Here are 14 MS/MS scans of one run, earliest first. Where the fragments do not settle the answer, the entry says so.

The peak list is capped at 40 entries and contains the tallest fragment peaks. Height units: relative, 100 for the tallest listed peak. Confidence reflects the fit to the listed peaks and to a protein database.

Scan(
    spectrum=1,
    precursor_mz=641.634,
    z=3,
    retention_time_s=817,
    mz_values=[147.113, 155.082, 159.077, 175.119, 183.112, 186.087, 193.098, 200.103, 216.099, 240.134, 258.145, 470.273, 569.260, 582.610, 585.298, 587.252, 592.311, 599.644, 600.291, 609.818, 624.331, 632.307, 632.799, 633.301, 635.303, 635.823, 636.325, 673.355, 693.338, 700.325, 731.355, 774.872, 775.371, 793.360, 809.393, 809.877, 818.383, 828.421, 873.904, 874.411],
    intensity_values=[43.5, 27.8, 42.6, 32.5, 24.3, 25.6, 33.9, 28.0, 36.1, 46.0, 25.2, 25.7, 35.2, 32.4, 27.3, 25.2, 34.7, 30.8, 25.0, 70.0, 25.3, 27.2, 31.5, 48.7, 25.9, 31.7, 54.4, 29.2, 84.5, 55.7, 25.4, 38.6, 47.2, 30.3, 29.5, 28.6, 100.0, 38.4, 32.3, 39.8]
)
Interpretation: ASQSYDSAGQVKDDVSHK isolated at M+1
Probability: 0.80
Close rivals: ASQ(+0.98)SYDSAGQVKDDVSHK, probability 0.15
Neutral mass: 1921.880 Da (M+1 peak)
Peak identities under the best match:
147.113,y1
470.273,y4
585.298,y5
700.325,y6
828.421,y7
592.311,y11++
635.823,y12++
693.338,y13++
774.872,y14++
818.383,y15++
159.077,b2
809.877,y15-NH3++
873.904,y16-NH3++
635.303,prec-H2O+++
186.087,int GQ
216.099,int SQ
636.325,y12++ 13C
775.371,y14++ 13C
874.411,y16-NH3++ 13C

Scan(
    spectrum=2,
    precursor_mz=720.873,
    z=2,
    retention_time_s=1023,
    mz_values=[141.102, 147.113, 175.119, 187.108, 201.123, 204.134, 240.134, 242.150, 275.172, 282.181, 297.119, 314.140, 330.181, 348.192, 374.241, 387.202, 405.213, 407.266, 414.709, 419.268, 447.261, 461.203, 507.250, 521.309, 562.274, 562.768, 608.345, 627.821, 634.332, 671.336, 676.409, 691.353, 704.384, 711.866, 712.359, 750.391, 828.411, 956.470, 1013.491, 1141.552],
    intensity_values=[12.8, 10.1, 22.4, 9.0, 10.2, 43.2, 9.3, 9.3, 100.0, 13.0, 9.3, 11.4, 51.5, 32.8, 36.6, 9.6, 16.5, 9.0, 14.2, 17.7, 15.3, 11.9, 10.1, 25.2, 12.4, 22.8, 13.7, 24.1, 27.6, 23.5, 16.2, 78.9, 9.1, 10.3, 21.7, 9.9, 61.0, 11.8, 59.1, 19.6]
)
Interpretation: VSLQGQHGPFQSR
Probability: 0.99
Modified residues: none
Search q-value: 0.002
Neutral mass: 1439.731 Da
Peak identities:
175.119,y1
634.332,y5
691.353,y6
828.411,y7
414.709,y7++
956.470,y8
1013.491,y9
507.250,y9++
1141.552,y10
627.821,y11++
671.336,y12++
187.108,b2
750.391,b7
562.274,y10-H2O++
562.768,y10-NH3++
282.181,b3-H2O
711.866,prec-H2O++
712.359,prec-NH3++
201.123,int SL
242.150,int LQ

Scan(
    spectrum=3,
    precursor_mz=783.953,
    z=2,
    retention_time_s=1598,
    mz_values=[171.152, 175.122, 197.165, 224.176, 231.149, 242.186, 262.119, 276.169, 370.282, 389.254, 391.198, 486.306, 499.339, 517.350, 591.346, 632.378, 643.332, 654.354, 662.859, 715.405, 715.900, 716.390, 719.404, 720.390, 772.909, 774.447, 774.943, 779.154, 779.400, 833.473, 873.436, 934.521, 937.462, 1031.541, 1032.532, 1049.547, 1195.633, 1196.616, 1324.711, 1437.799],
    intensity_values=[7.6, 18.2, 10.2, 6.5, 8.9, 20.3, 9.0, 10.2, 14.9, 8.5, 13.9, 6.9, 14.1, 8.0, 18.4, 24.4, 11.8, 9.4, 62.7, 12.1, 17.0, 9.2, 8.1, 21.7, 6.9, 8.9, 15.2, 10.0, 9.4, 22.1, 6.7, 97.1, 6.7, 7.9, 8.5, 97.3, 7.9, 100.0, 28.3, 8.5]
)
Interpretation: KIKFN(+0.98)TLETTLTR isolated at M+1
Probability: 0.90
Modified residues: deamidation on N5
Neutral mass: 1565.891 Da (M+1 peak)
Peak identities:
175.122,y1
276.169,y2
389.254,y3
591.346,y5
720.390,y6
833.473,y7
934.521,y8
1049.547,y9
1196.616,y10
1324.711,y11
662.859,y11++
1437.799,y12
719.404,y12++
242.186,b2
370.282,b3
517.350,b4
632.378,b5
1031.541,y9-H2O
224.176,b2-H2O
499.339,b4-H2O
774.447,prec-H2O++
774.943,prec-NH3++
391.198,int KFN(+0.98)

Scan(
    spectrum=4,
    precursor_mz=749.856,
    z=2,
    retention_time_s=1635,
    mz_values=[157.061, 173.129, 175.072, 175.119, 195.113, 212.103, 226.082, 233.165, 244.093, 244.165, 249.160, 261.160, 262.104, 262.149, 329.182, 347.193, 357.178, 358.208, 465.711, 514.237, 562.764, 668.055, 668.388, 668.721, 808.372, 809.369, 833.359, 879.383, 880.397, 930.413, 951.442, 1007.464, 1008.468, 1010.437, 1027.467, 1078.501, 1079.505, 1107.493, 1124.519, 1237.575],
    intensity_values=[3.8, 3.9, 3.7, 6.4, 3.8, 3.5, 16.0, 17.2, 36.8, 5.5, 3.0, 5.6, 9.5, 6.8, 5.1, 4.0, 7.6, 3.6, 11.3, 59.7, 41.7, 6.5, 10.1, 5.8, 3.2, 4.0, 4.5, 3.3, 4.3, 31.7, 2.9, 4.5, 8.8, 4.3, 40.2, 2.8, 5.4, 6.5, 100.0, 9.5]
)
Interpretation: SSSLPPPSC(+57.02)FTYR
Probability: 0.99
Modified residues: carbamidomethylation on C9
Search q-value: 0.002
Neutral mass: 1497.697 Da
Peak identities:
175.119,y1
833.359,y6
930.413,y7
465.711,y7++
1027.467,y8
514.237,y8++
1124.519,y9
562.764,y9++
175.072,b2
262.104,b3
1010.437,y8-NH3
1107.493,y9-NH3
157.061,b2-H2O
244.093,b3-H2O
357.178,b4-H2O
195.113,int PP

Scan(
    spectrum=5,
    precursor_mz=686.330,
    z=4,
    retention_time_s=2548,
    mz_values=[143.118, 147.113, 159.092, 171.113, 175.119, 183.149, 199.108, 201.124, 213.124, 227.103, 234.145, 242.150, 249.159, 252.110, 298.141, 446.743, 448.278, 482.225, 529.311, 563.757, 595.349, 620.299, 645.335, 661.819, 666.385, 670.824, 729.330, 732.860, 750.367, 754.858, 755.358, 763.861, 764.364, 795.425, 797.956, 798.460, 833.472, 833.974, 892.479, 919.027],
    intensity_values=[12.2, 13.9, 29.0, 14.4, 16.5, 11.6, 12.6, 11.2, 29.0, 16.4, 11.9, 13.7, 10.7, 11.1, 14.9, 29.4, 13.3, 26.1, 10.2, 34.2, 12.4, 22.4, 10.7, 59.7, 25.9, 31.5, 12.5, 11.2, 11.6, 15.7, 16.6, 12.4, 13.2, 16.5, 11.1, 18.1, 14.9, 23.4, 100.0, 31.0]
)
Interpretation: GGHTQFTPHYITWYC(+57.02)PEAFTLSK isolated at M+1
Probability: 0.99
Modified residues: carbamidomethylation on C15
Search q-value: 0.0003
Neutral mass: 2741.291 Da (M+1 peak)
Peak identities:
147.113,y1
234.145,y2
448.278,y4
595.349,y5
666.385,y6
795.425,y7
892.479,y8
446.743,y8++
252.110,b3
729.330,b7
482.225,b9++
563.757,b10++
620.299,b11++
670.824,b12++
763.861,b13++
661.819,b12-H2O++
754.858,b13-H2O++
171.113,int TP-CO
199.108,int TP
201.124,int LS
227.103,int PE
298.141,int PEA
159.092,Imm-W
755.358,b13-H2O++ 13C
764.364,b13++ 13C

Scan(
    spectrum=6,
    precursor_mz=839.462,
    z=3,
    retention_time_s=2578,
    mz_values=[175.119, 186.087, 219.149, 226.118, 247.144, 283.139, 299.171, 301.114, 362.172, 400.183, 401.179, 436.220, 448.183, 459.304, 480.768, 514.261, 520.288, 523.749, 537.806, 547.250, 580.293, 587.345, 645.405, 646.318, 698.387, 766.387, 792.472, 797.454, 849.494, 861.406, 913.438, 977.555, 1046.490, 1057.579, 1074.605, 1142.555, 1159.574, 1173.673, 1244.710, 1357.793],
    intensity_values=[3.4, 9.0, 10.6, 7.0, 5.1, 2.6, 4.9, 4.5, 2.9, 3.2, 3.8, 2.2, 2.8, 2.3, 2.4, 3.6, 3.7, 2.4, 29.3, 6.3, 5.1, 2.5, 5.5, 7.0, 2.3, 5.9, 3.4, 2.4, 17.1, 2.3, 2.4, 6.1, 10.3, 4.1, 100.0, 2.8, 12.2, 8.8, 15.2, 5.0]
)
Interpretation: VFDGQVSQGQLIAVPQGFSVVK(+57.02)R
Probability: 0.75
Neutral mass: 2515.364 Da
Peak identities:
175.119,y1
459.304,y3
645.405,y5
792.472,y6
849.494,y7
977.555,y8
1074.605,y9
537.806,y9++
1173.673,y10
587.345,y10++
1244.710,y11
1357.793,y12
247.144,b2
362.172,b3
547.250,b5
646.318,b6
861.406,b8
1046.490,b10
1159.574,b11
480.768,y8-NH3++
1057.579,y9-NH3
401.179,b4-H2O
1142.555,b11-NH3
219.149,a2
186.087,int GQ
226.118,int PQ
283.139,int PQG
299.171,int GQL
301.114,int DGQ
400.183,int DGQV
448.183,int FDGQ

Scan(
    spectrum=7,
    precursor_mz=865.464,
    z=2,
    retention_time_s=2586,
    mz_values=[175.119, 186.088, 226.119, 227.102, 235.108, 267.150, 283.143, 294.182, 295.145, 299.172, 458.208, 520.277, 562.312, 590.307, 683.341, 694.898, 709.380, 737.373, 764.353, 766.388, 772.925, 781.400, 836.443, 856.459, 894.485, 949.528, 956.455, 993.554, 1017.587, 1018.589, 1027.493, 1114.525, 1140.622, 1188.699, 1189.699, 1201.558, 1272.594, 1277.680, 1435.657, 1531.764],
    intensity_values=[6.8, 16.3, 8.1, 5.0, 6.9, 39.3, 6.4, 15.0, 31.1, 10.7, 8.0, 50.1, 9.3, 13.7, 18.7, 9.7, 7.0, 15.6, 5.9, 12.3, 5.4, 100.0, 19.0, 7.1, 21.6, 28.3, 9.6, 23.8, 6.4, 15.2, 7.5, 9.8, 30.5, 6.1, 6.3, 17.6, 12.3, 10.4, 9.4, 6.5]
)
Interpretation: ANGPLHFVIPPPREW
Probability: 0.90
Modified residues: none
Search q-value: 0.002
Neutral mass: 1728.913 Da
Peak identities:
781.400,y6
894.485,y7
993.554,y8
1140.622,y9
1277.680,y10
772.925,y13++
186.088,b2
590.307,b6
737.373,b7
836.443,b8
949.528,b9
562.312,a6
709.380,a7
856.459,prec-H2O++

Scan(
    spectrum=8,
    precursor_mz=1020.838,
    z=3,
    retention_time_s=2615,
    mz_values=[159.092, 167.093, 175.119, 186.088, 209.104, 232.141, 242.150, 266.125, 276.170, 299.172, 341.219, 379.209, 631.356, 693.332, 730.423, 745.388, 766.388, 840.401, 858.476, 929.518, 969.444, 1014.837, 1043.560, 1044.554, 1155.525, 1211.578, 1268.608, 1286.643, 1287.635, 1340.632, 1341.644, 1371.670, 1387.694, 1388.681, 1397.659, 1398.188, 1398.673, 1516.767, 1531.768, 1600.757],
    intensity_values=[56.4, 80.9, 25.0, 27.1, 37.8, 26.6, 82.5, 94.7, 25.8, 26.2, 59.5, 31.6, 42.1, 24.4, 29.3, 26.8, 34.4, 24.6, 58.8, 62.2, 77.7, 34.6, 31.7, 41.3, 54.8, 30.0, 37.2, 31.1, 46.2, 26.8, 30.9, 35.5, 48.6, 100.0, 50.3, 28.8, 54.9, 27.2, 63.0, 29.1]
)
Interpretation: HAIGEQFEWIEFK(+58.01)TNENAQVNTLAGR
Probability: 0.70
Neutral mass: 3059.492 Da
Peak identities:
175.119,y1
232.141,y2
631.356,y6
730.423,y7
858.476,y8
929.518,y9
1043.560,y10
1286.643,y12
1387.694,y13
1341.644,y22++
209.104,b2
379.209,b4
1211.578,b10
1340.632,b11
1268.608,y21-NH3++
1014.837,prec-H2O+++
242.150,int AIG
299.172,int AQV
159.092,Imm-W
1287.635,y12 13C

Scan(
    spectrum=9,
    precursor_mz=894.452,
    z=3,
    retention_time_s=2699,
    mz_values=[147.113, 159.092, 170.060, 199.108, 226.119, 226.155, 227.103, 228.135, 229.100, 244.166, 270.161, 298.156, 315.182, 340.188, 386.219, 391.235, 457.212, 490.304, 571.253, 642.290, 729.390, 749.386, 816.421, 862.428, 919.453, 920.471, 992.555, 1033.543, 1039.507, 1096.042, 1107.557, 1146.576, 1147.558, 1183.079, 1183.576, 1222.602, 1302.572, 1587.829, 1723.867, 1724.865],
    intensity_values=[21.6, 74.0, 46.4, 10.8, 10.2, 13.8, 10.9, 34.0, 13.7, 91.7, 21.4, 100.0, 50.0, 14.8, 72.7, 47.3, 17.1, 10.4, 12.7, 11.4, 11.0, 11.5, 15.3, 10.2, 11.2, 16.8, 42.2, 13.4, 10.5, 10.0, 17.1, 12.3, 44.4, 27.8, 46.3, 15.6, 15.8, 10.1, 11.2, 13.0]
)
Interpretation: WKAPMIDNPEFKDDPELYVFPK isolated at M+2
Probability: 0.99
Modified residues: none
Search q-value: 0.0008
Neutral mass: 2680.334 Da (M+2 peak)
Peak identities:
147.113,y1
244.166,y2
391.235,y3
490.304,y4
992.555,y8
1222.602,y10
749.386,y12++
1723.867,y14
862.428,y14++
919.453,y15++
1147.558,y19++
1183.079,y20++
315.182,b2
386.219,b3
226.155,y2-H2O
298.156,b2-NH3
199.108,int PE-CO
227.103,int PE
229.100,int PM
340.188,int PEL
457.212,int PMID
571.253,int PMIDN
159.092,Imm-W
1183.576,y20++ 13C
1724.865,y14 13C

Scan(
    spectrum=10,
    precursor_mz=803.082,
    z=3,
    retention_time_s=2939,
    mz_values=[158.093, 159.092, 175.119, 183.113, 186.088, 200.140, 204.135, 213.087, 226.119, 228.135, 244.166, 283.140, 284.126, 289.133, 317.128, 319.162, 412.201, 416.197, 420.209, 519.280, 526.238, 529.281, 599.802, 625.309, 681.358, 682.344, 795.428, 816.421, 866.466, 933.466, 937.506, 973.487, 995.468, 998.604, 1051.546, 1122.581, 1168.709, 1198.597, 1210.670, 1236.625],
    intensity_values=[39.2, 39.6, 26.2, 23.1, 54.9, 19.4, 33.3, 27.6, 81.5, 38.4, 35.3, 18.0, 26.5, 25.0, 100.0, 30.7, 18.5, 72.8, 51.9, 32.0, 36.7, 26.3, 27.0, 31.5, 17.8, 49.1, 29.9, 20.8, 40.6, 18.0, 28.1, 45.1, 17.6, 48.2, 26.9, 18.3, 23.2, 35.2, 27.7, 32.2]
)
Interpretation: unassigned
Neutral mass: 2406.224 Da

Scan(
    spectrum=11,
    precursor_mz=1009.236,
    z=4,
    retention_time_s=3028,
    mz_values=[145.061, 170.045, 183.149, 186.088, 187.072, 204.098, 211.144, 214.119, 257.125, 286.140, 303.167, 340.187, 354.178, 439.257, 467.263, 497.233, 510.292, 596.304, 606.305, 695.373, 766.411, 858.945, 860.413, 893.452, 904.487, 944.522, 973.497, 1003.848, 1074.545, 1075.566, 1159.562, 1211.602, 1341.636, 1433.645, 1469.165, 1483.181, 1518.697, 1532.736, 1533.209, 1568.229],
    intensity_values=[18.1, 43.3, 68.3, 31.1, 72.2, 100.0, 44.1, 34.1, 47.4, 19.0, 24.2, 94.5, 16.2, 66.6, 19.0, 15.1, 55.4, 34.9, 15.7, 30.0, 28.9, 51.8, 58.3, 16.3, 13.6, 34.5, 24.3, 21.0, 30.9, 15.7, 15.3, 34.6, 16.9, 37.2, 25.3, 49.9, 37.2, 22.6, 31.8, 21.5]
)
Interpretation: AGQPIEVAPSYVFLAC(+57.02)NHC(+57.02)SSYFTGQVLHPN(+0.98)GGAVVNA isolated at M+1
Probability: 0.40
Close rivals: AGQPIEVAPSYVFLAC(+57.02)NHC(+57.02)SSYFTGQVLHPNGGAVVNA isolated at M+2, probability 0.10; AGQPIEVAPSYVFLAC(+57.02)N(+0.98)HC(+57.02)SSYFTGQVLHPNGGAVVNA isolated at M+1, probability 0.05
Neutral mass: 4032.915 Da (M+1 peak)
Peak identities under the best match:
204.098,y2
303.167,y3
257.125,b3
354.178,b4
467.263,b5
596.304,b6
695.373,b7
766.411,b8
186.088,y2-H2O
187.072,y2-NH3
286.140,y3-NH3
1533.209,y28-H2O++
340.187,int PIE
439.257,int PIEV
497.233,int PN(+0.98)GGAV
510.292,int PIEVA

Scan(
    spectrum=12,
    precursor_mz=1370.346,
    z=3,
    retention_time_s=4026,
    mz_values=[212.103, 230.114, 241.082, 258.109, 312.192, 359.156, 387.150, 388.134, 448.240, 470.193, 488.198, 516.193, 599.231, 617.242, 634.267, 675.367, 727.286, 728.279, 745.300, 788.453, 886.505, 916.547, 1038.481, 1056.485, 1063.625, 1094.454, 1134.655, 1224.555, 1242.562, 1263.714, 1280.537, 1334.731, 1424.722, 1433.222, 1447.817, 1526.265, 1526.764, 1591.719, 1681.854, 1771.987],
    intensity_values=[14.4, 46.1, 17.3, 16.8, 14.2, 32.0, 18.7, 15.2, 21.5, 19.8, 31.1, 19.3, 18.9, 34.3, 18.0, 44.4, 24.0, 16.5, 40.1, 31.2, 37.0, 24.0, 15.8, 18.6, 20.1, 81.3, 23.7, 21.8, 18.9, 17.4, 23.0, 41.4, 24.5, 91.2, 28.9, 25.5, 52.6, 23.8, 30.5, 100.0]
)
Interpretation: TQEEEQPLTWPSGNNAFSGFDPNIIAEAFKINIETAK isolated at M+2
Probability: 0.90
Modified residues: none
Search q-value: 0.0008
Neutral mass: 4108.016 Da (M+2 peak)
Peak identities:
448.240,y4
675.367,y6
788.453,y7
916.547,y8
1134.655,y10
1334.731,y12
1447.817,y13
1771.987,y16
886.505,y16++
1433.222,y27++
1526.265,y28++
1681.854,y31++
230.114,b2
359.156,b3
488.198,b4
617.242,b5
745.300,b6
1056.485,b9
1242.562,b10
1424.722,y27-NH3++
212.103,b2-H2O
470.193,b4-H2O
599.231,b5-H2O
727.286,b6-H2O
728.279,b6-NH3
1038.481,b9-H2O
1224.555,b10-H2O
258.109,int QE
312.192,int PLT
387.150,int QEE
388.134,int EEE
516.193,int QEEE
1526.764,y28++ 13C

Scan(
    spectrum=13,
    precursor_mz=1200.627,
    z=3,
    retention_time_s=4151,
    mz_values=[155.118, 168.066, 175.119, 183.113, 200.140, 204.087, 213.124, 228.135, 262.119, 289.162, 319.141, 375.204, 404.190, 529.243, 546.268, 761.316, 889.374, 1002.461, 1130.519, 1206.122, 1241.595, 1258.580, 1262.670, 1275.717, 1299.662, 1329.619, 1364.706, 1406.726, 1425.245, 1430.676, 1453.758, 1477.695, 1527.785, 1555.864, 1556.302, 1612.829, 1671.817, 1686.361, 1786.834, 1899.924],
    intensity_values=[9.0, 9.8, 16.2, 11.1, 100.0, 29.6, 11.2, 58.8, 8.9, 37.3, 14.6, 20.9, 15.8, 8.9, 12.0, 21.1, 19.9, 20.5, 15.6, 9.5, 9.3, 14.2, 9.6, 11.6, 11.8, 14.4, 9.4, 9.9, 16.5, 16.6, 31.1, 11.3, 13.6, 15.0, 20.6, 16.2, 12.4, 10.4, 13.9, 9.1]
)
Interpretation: NIFNGFGPEVIAQALKIDLQTAQQLQNQDDNR isolated at M+1
Probability: 0.99
Modified residues: none
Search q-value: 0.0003
Neutral mass: 3598.859 Da (M+1 peak)
Peak identities:
175.119,y1
289.162,y2
404.190,y3
761.316,y6
889.374,y7
1002.461,y8
1130.519,y9
1258.580,y10
1329.619,y11
1430.676,y12
1671.817,y14
1786.834,y15
1899.924,y16
1206.122,y21++
1262.670,y22++
1425.245,y25++
1453.758,y26++
1612.829,y29++
1686.361,y30++
228.135,b2
375.204,b3
546.268,b5
529.243,b5-NH3
200.140,a2
262.119,int FN
319.141,int FNG

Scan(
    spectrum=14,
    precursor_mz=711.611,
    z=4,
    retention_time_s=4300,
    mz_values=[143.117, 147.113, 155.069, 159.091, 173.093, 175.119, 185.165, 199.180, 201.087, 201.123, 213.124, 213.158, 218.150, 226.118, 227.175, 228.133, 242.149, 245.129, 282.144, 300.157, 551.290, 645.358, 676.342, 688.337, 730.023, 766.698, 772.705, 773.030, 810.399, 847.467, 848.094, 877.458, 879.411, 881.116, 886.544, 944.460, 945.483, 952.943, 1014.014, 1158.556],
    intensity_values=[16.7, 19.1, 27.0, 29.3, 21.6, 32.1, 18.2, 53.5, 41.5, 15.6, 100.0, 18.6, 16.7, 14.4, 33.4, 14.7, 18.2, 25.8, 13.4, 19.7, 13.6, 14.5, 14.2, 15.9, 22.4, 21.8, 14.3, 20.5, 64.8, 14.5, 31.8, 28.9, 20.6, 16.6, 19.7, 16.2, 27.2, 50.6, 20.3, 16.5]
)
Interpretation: EAVILEC(+57.02)HSC(+57.02)AEGEIEKLKVEIER isolated at M+2
Probability: 0.90
Modified residues: carbamidomethylation on C7 and carbamidomethylation on C10
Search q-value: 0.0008
Neutral mass: 2842.415 Da (M+2 peak)
Peak identities:
175.119,y1
645.358,y5
886.544,y7
945.483,y16++
1014.014,y17++
676.342,y17+++
1158.556,y19++
772.705,y19+++
810.399,y20+++
848.094,y21+++
881.116,y22+++
201.087,b2
300.157,b3
282.144,b3-H2O
173.093,a2

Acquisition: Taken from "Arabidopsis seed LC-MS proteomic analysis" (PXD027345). The origin of the sample is Arabidopsis thaliana. The study follows total protein levels in Arabidopsis seeds at five physiological stages of germination: dry seed and 6, 26, 48 and 72 hours after imbibition, each in three biological replicates. The proteome was compared with total and polysome-associated mRNA from the same extracts to test whether changes in polysome association precede changes in protein abundance. Conditions of this sample: strain: Columbia-0; material: germinating seeds; genotype: wild type; extract: total protein, chloroform/methanol precipitation, tryptic digest. Cleaved with trypsin. Spectra were acquired by HCD fragmentation; the instrument was Q Exactive HF.